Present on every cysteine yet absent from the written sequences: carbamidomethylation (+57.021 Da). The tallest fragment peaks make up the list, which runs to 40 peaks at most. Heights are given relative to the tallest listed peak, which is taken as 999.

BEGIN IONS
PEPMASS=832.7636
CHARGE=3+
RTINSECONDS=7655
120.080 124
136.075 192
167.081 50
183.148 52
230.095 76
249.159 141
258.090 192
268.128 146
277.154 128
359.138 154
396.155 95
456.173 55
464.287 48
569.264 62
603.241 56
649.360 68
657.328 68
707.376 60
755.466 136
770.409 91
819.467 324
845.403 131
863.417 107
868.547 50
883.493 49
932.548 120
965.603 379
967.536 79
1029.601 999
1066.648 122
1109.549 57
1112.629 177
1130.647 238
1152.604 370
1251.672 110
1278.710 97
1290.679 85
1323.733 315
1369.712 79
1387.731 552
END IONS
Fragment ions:
- y9, 1029.601
- y12, 1387.731
- y9-CH4SO, 965.603
- y7, 819.467
- y12-CH4SO, 1323.733
- y10, 1130.647
- internal PC, 258.090
- imm. Y, 136.075
- y10-H2O, 1112.629
- internal PCT, 359.138
- a2, 249.159
- y7-CH4SO, 755.466
- b7-H2O, 845.403
- b2, 277.154
- imm. F, 120.080
- y10-CH4SO, 1066.648
- y8, 932.548
- b7, 863.417
- y11, 1290.679
- y12-H2O, 1369.712
- internal PC-CO, 230.095
- y5, 649.360
- internal PLGIM(+15.99)E, 657.328
- b9, 1109.549
- y8-CH4SO, 868.547
Best candidate: LYIDEQTFVPCTPLGIM(+15.99)EILK
P(correct): 0.90
Mods: oxidation on M17; Chemical formula: C114H182N24O34S2; Calculated mass: 2495.2692 Da; Precursor error: -0.1 ppm; Matched intensity: 78%; Cleavages seen: 9 of 20; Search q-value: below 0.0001; Protein match: Bifunctional protein FolD (folD, Q99V34); Location: 130-150; Taxon: Staphylococcus aureus; Precursor neutral mass: 2495.269 Da; Order taken from the database: L1-Y2, I3-T7, F8-V9, G15-I16, M17-K21

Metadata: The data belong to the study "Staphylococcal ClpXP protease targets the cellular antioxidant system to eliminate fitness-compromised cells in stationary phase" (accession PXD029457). The sample is from Staphylococcus aureus. Proteins were cut into peptides with trypsin. Run on Orbitrap Fusion Lumos.